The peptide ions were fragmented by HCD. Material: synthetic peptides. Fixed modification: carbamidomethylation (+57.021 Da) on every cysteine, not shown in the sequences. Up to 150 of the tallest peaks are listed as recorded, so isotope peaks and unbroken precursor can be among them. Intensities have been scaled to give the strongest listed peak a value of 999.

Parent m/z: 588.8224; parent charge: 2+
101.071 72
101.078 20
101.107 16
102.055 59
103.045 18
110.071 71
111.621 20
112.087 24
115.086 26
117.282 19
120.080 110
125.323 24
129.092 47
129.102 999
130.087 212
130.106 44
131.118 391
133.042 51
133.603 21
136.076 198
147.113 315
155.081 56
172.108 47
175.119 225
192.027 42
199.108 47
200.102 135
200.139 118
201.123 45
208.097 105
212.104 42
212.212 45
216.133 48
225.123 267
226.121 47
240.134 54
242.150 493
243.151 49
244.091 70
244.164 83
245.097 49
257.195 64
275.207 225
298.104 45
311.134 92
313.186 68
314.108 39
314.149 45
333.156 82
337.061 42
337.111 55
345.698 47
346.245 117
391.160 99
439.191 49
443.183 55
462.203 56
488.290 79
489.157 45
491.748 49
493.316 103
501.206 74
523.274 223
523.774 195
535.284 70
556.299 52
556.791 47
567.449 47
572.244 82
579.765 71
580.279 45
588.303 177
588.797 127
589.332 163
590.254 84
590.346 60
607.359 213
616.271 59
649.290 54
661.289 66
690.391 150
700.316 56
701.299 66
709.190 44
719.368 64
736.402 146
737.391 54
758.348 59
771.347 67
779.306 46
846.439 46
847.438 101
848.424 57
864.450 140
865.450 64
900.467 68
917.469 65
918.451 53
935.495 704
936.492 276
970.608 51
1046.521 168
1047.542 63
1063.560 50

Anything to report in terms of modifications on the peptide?
None.

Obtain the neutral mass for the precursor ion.
That works out to 1175.630 Da: (m/z − 1.00728) × 2.

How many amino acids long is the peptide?
A total of 10 residues.

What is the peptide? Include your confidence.
IQAQENFAKK
Estimated confidence: firm

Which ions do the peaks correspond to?
101.071 = immonium Q | 101.107 = immonium K | 102.055 = immonium E | 120.080 = immonium F | 129.102 = y1-H2O | 130.087 = y1-NH3 | 130.106 = y1-H2O isotope | 147.113 = y1 | 172.108 = internal-QA-CO | 200.102 = internal-QA | 200.139 = internal-AK | 225.123 = b2-NH3 | 242.150 = b2 | 243.151 = b2 isotope | 244.091 = internal-EN | 275.207 = y2 | 313.186 = b3 | 333.156 = internal-NFA | 346.245 = y3 | 391.160 = internal-ENF | 493.316 = y4 | 523.274 = y9-H2O^2 | 523.774 = y9-H2O^2 isotope | 607.359 = y5 | 719.368 = y6-NH3 | 736.402 = y6 | 846.439 = y7-H2O | 847.438 = y7-NH3 | 864.450 = y7 | 865.450 = y7 isotope | 917.469 = y8-H2O | 918.451 = y8-NH3 | 935.495 = y8 | 936.492 = y8 isotope | 1046.521 = y9-NH3 | 1063.560 = y9

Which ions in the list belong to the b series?
b2 and b3.

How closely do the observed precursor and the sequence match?
The m/z calculates to 588.8222, so the error is +0.3 ppm.

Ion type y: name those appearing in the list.
y1, y2, y3, y4, y5, y6, y7, y8 and y9.